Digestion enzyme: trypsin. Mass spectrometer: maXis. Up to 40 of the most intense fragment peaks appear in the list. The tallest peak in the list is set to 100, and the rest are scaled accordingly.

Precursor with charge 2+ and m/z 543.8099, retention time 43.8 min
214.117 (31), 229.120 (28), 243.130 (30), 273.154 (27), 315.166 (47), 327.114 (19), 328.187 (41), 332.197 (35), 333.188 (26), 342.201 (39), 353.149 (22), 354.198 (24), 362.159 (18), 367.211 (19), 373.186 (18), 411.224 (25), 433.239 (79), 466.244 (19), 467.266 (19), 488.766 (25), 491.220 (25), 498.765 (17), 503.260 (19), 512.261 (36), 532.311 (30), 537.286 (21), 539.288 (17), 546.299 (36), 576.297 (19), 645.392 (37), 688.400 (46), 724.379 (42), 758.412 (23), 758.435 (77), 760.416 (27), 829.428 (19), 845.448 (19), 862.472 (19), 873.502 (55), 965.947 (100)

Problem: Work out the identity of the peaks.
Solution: 332.197 [y3] | 433.239 [y4] | 532.311 [y5] | 645.392 [y6] | 760.416 [y7] | 873.502 [y8] | 214.117 [b2] | 315.166 [y3-17] | 328.187 [VLD internal] | 342.201 [LDL internal]

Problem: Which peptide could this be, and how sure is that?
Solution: NVLDLVTNAK
Confidence: 0.99

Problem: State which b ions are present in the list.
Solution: b2.

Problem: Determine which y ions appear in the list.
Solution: y3, y4, y5, y6, y7 and y8.

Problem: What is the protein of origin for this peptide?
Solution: Alpha/beta-Hydrolases superfamily protein (MHK10.17, F4IN30), residues 403 to 412; the same sequence is also encoded elsewhere (other genes: 2).